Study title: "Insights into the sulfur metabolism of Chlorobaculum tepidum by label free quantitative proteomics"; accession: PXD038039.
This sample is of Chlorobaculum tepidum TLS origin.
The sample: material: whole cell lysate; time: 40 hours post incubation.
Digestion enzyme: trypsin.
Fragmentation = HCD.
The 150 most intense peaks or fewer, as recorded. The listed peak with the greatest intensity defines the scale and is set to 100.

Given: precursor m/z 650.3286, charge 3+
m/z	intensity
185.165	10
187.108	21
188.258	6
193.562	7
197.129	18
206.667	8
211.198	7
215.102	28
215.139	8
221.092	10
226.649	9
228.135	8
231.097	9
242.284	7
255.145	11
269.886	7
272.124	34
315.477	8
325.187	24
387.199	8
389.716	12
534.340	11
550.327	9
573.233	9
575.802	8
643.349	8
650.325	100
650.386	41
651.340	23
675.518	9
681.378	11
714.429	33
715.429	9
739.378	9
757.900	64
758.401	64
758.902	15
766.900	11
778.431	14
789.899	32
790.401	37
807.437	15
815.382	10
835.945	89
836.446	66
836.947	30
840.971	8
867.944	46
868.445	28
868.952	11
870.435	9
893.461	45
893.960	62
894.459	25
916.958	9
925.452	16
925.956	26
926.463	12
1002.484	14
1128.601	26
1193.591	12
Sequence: VDGVTERPMWPM[Oxidation]IVFR [99%]
Modified residues: oxidation on M12; Elemental formula: C88H137N23O23S2; Calculated mass: 1947.9699 Da; Precursor mass error: -3.0 ppm; Bonds covered: 8 of 15; Protein: Probable phosphoketolase (CT1524, Q8KCA0); Protein's organism: Chlorobaculum tepidum; Precursor neutral mass: 1947.964 Da; Residues whose order the peaks leave open: E6-W10, I13-R16
Fragment matches:
y4+ 534.340
y5+ 681.378
y6+ 778.431
y6++ 389.716
y11++ 739.378
y12++ 789.899
y14++ 867.944
y15++ 925.452
b2+ 215.102
b3+ 272.124
y6-CH4SO+ 714.429
y9-CH4SO+ 1128.601
y12-CH4SO++ 757.900
y14-CH4SO++ 835.945
y15-CH4SO++ 893.461
y15-NH3++ 916.958
a2+ 187.108
internal TER 387.199
y6-CH4SO+ M+1 715.429
y12-CH4SO++ M+1 758.401
y12-CH4SO++ M+2 758.902
y12++ M+1 790.401
y14-CH4SO++ M+1 836.446
y14-CH4SO++ M+2 836.947
y14++ M+1 868.445
y14++ M+2 868.952
y15-CH4SO++ M+1 893.960
y15-CH4SO++ M+2 894.459
y15++ M+1 925.956
y15++ M+2 926.463